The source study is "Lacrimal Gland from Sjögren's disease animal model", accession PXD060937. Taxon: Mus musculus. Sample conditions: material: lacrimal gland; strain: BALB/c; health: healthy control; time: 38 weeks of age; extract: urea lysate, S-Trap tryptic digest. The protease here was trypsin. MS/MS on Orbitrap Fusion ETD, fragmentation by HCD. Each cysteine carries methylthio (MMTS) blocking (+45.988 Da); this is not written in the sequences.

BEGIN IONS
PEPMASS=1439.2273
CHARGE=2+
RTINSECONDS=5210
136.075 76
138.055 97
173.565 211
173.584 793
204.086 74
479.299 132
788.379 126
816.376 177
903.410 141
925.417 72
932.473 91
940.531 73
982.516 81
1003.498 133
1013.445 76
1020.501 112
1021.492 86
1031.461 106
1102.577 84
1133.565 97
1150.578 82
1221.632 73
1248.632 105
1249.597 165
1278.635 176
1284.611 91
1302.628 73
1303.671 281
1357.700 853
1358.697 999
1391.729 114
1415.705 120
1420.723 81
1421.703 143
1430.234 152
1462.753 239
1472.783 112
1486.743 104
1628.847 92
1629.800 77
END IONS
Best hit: [Gln->pyro-Glu]-QIYYAGHSQGTLIALGAFATNQELAEK
Confidence: 0.90
Modified residues: cyclisation to pyroglutamate on the N-terminus; Elemental formula: C130H197N33O41; Theoretical neutral mass: 2876.4345 Da; Mass error: +1.9 ppm; Share of listed intensity explained: 32%; Backbone bonds with an ion: 11 of 26; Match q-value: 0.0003; Protein match: Lipase (Lipo1, F6WYC8); Residues: 163-189; Order not fixed by the main ion series: Q1-H7, G10-L12, T20-K27
Peak identities:
imm Y: 136.08
a7: 788.38
b7: 816.38
b8: 903.41
y8: 932.47
y9: 1003.50
b9-H2O: 1013.45
b9: 1031.46
y10-NH3: 1133.57
y10: 1150.58
y11: 1221.63
y12: 1278.64
b12-H2O: 1284.61
b12: 1302.63
y13: 1391.73
b13: 1415.71
prec-H2O(2+): 1430.23
y14: 1462.75
b14: 1486.74